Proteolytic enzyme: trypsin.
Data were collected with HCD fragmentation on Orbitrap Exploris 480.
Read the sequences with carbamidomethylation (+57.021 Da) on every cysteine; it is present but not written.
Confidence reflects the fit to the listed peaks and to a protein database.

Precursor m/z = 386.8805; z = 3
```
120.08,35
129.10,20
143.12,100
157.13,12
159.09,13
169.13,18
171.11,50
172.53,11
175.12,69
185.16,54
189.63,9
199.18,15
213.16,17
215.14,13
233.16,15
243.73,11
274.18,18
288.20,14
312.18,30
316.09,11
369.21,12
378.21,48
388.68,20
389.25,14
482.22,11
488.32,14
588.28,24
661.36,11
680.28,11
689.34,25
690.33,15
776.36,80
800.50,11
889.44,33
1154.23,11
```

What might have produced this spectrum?
VAVLSTFEHR
Reliability: 99%
Runners-up: none found

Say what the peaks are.
imm F 120.08
a_2+ 143.12
b_2+ 171.11
y_1+ 175.12
internal VL-CO 185.16
internal VL 213.16
y_2+ 312.18
y_6++ 388.68
y_4+ 588.28
y_6+ 776.36
y_7+ 889.44

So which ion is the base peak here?
It is a_2+ at m/z 143.12: the first 2 residues (VA), charge 1+, minus CO.